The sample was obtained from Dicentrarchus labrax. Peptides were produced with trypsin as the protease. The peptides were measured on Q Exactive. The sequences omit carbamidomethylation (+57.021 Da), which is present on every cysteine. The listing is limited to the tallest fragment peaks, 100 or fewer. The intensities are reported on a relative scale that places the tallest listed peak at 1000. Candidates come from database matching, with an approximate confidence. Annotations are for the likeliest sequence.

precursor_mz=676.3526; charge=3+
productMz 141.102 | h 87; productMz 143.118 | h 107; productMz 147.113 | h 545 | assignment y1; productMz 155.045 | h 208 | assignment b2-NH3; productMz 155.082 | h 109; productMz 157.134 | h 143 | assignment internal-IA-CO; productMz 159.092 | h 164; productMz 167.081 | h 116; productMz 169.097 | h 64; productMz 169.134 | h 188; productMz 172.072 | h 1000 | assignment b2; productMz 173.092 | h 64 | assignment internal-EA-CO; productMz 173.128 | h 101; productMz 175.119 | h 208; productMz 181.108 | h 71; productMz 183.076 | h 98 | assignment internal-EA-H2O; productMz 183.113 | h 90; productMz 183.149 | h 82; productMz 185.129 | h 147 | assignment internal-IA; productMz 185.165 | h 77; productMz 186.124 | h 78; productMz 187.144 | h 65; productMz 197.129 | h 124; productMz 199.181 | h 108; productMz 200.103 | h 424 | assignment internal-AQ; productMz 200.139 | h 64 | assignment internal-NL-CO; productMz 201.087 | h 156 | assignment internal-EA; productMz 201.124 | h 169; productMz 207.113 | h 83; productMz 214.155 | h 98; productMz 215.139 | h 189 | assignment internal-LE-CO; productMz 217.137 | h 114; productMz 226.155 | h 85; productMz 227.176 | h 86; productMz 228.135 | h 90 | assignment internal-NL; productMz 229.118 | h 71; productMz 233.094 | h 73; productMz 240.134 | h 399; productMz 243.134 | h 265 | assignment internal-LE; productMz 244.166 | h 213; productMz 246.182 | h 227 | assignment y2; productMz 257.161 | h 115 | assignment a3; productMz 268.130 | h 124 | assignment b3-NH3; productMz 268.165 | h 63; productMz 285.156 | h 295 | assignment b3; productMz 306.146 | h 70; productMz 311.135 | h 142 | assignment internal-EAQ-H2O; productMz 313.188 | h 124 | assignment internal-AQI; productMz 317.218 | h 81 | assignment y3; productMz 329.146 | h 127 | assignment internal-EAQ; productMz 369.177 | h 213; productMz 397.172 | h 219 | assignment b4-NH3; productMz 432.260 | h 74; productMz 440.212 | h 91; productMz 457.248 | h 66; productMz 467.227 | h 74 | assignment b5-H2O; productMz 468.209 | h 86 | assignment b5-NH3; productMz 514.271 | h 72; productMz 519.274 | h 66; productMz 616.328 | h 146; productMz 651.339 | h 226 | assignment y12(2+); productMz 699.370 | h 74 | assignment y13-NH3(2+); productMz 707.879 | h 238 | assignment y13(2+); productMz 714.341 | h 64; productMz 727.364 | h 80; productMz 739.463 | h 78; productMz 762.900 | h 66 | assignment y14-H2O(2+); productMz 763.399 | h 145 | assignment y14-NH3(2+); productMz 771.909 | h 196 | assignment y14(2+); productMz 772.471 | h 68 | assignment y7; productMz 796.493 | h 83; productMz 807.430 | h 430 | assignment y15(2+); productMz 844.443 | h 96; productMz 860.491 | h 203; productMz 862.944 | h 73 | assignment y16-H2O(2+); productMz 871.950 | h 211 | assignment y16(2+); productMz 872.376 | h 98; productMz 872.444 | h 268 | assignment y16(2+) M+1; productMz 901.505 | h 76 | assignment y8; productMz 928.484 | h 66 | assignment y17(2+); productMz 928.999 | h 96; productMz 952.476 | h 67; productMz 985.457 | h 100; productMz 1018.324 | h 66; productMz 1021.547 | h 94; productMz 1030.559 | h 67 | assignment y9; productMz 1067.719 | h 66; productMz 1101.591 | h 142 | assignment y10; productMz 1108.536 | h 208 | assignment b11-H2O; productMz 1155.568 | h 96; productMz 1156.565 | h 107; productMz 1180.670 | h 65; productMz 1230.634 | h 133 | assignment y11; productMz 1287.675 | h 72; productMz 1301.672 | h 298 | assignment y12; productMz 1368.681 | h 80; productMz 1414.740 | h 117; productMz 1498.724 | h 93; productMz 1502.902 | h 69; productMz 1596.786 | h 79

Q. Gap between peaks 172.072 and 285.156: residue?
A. Subtraction gives 113.084, which matches the residue mass of leucine or isoleucine (L/I) (113.084).

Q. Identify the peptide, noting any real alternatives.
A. GNLEAQIAEAEERGELAVK (0.99)

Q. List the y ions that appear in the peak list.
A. y1, y2, y3, y7, y8, y9, y10, y11, y12, y13, y14, y15, y16 and y17.

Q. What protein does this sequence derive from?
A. Keratin 5 (krt5, A0A8P4GLL7), residues 401 to 419.

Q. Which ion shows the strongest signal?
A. The ion at m/z 172.072 is b2, corresponding to the first 2 residues (GN), charge 1+.